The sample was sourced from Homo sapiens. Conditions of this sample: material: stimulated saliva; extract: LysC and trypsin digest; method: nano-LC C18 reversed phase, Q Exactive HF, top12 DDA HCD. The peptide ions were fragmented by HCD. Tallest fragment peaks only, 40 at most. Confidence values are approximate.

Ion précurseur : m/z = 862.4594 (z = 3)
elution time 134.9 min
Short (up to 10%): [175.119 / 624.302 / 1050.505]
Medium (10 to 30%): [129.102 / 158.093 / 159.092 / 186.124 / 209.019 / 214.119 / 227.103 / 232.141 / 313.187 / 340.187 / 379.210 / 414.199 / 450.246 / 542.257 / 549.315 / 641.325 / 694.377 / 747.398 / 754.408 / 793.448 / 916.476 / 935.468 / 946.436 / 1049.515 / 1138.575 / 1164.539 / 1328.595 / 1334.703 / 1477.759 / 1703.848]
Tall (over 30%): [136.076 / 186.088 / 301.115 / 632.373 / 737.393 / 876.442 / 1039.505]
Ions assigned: y9 (1039.51), b2 (186.09), y8 (876.44), y6 (632.37), imm Y (136.08), b3 (301.12), y10 (1138.58), b6 (641.33), a2 (158.09), y7 (747.40), internal PE (227.10), y15 (1703.85), b5 (542.26), b4 (414.20), y13 (1477.76), b7 (754.41), y16++ (916.48), internal PEL (340.19), b12 (1334.70), b6-NH3 (624.30)
Peptide candidates:
* NADLQVLKPEPELVYEDLRGSVT	secure
Modified residues: none; Chemical formula: C114H185N29O39; Protein: Polymeric immunoglobulin receptor (PIGR, P01833); Protein's organism: Homo sapiens; Stretches of unproven order: N1-A2, P9-E10, P11-E12, L18-T23